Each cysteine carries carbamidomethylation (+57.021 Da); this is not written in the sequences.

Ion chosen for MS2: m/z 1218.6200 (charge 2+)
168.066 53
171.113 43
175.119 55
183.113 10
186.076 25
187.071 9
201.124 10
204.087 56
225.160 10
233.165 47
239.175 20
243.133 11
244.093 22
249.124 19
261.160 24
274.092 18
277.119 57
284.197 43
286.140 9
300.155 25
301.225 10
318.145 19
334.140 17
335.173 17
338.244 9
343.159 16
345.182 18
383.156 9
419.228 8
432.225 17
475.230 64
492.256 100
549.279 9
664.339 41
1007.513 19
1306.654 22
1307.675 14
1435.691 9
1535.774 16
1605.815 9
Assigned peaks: b2 171.11 | y1 175.12 | internal DA 187.07 | internal LF-28 233.17 | internal LE 243.13 | internal GDA 244.09 | internal FE-28 249.12 | internal LF 261.16 | internal FE 277.12 | b3 284.20 | internal EVG 286.14 | internal AVE 300.16 | internal PGY 318.15 | internal VGDA 343.16 | y4-17 475.23 | y4 492.26 | y6 664.34 | y9 1007.51 | y12 1306.65 | y13 1435.69 | y15 1605.82
Candidate: GLLFEVGDAVEGLELTEATPGYR [0.90]
Formula: C109H170N26O37; Calculated mass: 2435.2220 Da; Intensity explained: 66%; Cleavages seen: 9 of 22; From protein: Fibrocystin (PKHD1, P08F94); Taxon: Homo sapiens; Precursor neutral mass: 2435.225 Da; Order not shown by the fragments: G1-L2, F4-D8, A9-V10, G12-E14, L15-E17, A18-T19, P20-Y22

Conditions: organism=Homo sapiens. The sample: material: urinary exosomes. Peptides were produced with trypsin as the protease. MS2 fragmentation method: HCD.